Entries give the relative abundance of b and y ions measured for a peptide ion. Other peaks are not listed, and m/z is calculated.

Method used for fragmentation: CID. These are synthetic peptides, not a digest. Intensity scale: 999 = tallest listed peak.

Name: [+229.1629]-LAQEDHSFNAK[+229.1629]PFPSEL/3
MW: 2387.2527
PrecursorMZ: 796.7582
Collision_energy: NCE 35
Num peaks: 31
343.25 20 b1
445.23 180 y4
462.24 40 b6(2+)
505.76 80 b7(2+)
542.35 20 b3
559.33 10 y8(2+)
579.29 30 b8(2+)
592.30 30 y5
616.35 10 y9(2+)
636.31 110 b9(2+)
671.39 150 b4
689.35 250 y6
689.88 90 y10(2+)
733.40 20 y11(2+)
786.42 100 b5
850.46 999 b11(2+)
859.44 40 y13(2+)
898.99 20 b12(2+)
923.48 40 b6
972.52 310 b13(2+)
987.99 10 y15(2+)
1010.51 10 b7
1021.05 20 b14(2+)
1023.51 10 y16(2+)
1046.61 60 y7
1064.57 10 b15(2+)
1117.65 40 y8
1231.69 40 y9
1342.66 10 b10
1378.76 20 y10
1465.79 10 y11

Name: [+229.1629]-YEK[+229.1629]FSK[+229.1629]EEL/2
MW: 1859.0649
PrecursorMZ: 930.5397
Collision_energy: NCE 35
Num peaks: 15
393.23 50 b1
522.28 90 b2
669.91 220 y7(2+)
734.43 70 y8(2+)
735.95 260 b6(2+)
747.45 60 y4
800.47 619 b7(2+)
834.48 120 y5
864.99 999 b8(2+)
879.53 110 b3
981.55 140 y6
1026.60 90 b4
1113.63 40 b5
1338.80 110 y7
1467.85 70 y8

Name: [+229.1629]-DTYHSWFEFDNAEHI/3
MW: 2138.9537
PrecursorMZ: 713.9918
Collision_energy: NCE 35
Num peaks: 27
269.16 133 y2
345.20 133 b1
373.69 266 b4(2+)
417.20 599 b5(2+)
446.24 133 b2
487.71 266 y8(2+)
510.24 400 b6(2+)
561.25 67 y9(2+)
583.28 799 y5
609.31 466 b3
648.30 932 b8(2+)
654.29 266 y10(2+)
697.80 133 y11(2+)
698.31 400 y6
746.37 333 b4
779.35 400 b10(2+)
833.40 266 b5
836.37 266 b11(2+)
845.38 466 y7
871.89 400 b12(2+)
898.39 200 y14(2+)
936.41 999 b13(2+)
974.42 466 y8
1019.48 67 b6
1121.49 533 y9
1307.57 133 y10
1394.60 67 y11

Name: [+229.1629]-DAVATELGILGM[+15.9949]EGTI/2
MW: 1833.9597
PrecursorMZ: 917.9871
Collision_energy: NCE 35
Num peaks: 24
345.20 30 b1
416.23 50 b2
419.21 20 y4
515.30 200 b3
566.25 20 y5
586.34 150 b4
623.27 290 y6
687.39 100 b5
736.35 579 y7
816.43 300 b6
849.44 50 y8
906.46 140 y9
929.51 280 b7
986.54 100 b8
1019.54 170 y10
1099.62 999 b9
1148.59 60 y11
1212.70 769 b10
1249.63 90 y12
1269.73 70 b11
1320.67 110 y13
1416.76 100 b12
1419.74 20 y14
1545.80 30 b13

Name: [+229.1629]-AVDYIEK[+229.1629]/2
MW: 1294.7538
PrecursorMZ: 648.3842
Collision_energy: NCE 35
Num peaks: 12
301.21 180 b1
376.28 220 y1
400.28 140 b2
505.32 190 y2
515.30 999 b3
618.40 130 y3
678.37 140 b4
781.47 969 y4
791.45 150 b5
896.49 260 y5
920.49 190 b6
995.56 190 y6

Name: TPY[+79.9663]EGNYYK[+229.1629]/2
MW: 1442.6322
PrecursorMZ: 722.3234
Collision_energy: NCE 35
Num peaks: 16
376.28 619 y1
442.14 80 b3
501.76 10 y6(2+)
539.34 999 y2
571.18 300 b4
623.27 30 y7(2+)
628.20 120 b5
671.80 819 y8(2+)
702.40 599 y3
742.24 240 b6
816.45 190 y4
873.47 719 y5
905.31 150 b7
1002.51 480 y6
1068.37 240 b8
1245.54 150 y7

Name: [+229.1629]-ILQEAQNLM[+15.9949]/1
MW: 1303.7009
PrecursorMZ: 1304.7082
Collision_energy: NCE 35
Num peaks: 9
456.34 40 b2
584.40 100 b3
713.44 230 b4
784.48 210 b5
849.38 10 y7
912.54 310 b6
962.46 30 y8
1026.58 480 b7
1139.66 999 b8

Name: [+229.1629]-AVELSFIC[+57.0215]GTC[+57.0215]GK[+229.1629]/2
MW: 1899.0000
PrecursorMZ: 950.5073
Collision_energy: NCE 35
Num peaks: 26
301.21 160 b1
376.28 70 y1
400.28 250 b2
433.30 140 y2
529.32 749 b3
593.33 210 y3
642.40 460 b4
686.35 10 y10(2+)
694.38 110 y4
729.43 480 b5
750.87 30 y11(2+)
751.40 470 y5
876.50 390 b6
911.43 999 y6
989.59 509 b7
1024.51 609 y7
1149.62 210 b8
1171.58 460 y8
1206.64 60 b9
1258.61 739 y9
1307.69 90 b10
1371.70 420 y10
1467.72 40 b11
1500.74 260 y11
1524.74 40 b12
1599.81 160 y12

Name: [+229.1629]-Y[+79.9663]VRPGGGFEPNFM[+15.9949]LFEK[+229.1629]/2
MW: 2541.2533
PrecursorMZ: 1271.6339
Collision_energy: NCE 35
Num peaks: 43
376.28 350 y1
473.20 130 b1
505.32 260 y2
572.27 180 b2
635.84 50 y8(2+)
652.39 380 y3
685.33 70 b10(2+)
700.36 100 y9(2+)
728.37 500 b3
765.47 370 y4
773.89 40 y10(2+)
802.41 70 y11(2+)
815.88 70 b12(2+)
825.42 60 b4
830.92 80 y12(2+)
859.43 70 y13(2+)
882.44 110 b5
889.40 60 b13(2+)
907.95 220 y14(2+)
912.51 270 y5
939.47 390 b6
945.94 60 b14(2+)
986.00 430 y15(2+)
996.49 370 b7
1019.48 60 b15(2+)
1035.54 440 y16(2+)
1059.57 450 y6
1084.00 440 b16(2+)
1143.55 999 b8
1173.62 839 y7
1272.60 430 b9
1369.65 280 b10
1399.71 320 y9
1483.69 300 b11
1546.78 150 y10
1603.80 150 y11
1630.76 240 b12
1660.82 60 y12
1717.85 30 y13
1777.80 220 b13
1814.90 290 y14
1890.88 180 b14
1971.00 10 y15

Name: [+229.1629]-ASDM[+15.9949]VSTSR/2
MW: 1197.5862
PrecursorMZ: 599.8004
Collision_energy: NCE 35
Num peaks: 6
503.27 999 b3
549.30 166 y5
650.30 83 b4
696.33 500 y6
749.37 166 b5
1024.48 83 b8

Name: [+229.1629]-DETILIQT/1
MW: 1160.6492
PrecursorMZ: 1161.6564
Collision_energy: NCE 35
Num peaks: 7
345.20 40 b1
474.24 60 b2
575.29 140 b3
688.37 380 b4
801.46 909 b5
914.54 999 b6
1042.60 699 b7